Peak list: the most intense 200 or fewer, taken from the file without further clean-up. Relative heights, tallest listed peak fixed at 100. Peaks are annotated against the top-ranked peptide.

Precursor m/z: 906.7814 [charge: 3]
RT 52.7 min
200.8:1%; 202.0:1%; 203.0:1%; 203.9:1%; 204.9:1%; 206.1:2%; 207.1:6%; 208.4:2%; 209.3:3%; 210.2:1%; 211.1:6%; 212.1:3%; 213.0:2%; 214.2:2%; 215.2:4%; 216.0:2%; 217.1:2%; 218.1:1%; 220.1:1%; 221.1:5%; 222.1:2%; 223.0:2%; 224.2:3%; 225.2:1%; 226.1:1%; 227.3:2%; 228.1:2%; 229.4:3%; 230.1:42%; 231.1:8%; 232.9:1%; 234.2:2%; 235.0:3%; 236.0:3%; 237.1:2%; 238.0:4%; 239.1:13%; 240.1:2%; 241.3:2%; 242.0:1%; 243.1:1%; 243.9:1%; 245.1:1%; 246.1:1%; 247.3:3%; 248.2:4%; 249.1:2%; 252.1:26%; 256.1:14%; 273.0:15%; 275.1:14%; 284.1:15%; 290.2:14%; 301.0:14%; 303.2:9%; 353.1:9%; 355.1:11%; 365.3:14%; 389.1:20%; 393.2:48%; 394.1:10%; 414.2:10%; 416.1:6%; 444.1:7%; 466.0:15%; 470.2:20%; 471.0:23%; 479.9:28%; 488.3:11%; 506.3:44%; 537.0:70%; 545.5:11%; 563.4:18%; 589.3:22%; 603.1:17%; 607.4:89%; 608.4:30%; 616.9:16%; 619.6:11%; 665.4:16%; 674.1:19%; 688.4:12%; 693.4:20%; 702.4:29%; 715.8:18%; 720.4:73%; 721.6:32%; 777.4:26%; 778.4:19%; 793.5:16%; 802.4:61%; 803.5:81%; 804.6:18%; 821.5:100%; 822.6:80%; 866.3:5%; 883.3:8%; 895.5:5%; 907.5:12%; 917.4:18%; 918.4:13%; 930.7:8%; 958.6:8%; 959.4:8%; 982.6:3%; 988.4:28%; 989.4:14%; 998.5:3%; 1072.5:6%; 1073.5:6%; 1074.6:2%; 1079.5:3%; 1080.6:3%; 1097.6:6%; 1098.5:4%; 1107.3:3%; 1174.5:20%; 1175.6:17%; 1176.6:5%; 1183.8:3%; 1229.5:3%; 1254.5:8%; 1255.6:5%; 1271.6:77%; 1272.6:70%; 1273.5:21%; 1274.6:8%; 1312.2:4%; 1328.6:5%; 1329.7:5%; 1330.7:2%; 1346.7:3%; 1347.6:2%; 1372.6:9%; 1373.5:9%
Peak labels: y2 at 290.2 | a1 at 365.3 | y3 at 389.1 | b1 at 393.2 | b1 isotope at 394.1 | b6²⁺ at 479.9 | b2-H2O at 488.3 | b2 at 506.3 | b7²⁺ at 537.0 | b3-H2O at 589.3 | b3 at 607.4 | b3 isotope at 608.4 | b8²⁺ at 616.9 | b9²⁺ at 674.1 | y5 at 688.4 | b4-H2O at 702.4 | b4 at 720.4 | b4 isotope at 721.6 | a5 at 793.5 | y6 at 802.4 | b5-H2O at 803.5 | b5-H2O isotope at 804.6 | b5 at 821.5 | y7 at 917.4 | y7 isotope at 918.4 | b6 at 958.6 | y8 at 988.4 | y8 isotope at 989.4 | b7 at 1072.5 | y9 at 1174.5 | y9 isotope at 1175.6 | y10 at 1271.6 | b9-H2O at 1328.6 | b9 at 1346.7 | b9 isotope at 1347.6 | y11 at 1372.6 | y11 isotope at 1373.5
Assignment: (tmt)-YLTLTHNC(cam)NTPWADNWLVDR
Confidence: confident, 99%
Chemical formula: C119[13C]4H181N32[15N]O35S
Calculated monoisotopic mass: 2717.3223 Da
Precursor error: +0.0 ppm
Matched intensity: 57%
Bond coverage: 17 of 19
Protein match: Dipeptidase 1 (Dpep1, P31428)
Protein's organism: Mus musculus
Precursor neutral mass: 2717.322 Da

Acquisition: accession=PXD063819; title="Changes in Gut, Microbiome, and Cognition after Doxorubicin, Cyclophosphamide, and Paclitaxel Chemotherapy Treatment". Species: Mus musculus. Mice were treated with chemotherapy (doxorubicin, cyclophosphamide and paclitaxel) to relate intestinal inflammation, gut microbiome changes and cognitive changes. Proteins were quantified in one TMT multiplex combining treated and control samples, split into basic-pH super-fractions. Proteins were digested with trypsin. Instrument = Orbitrap Eclipse. Fragments were measured at unit resolution, so match them within 0.5 m/z.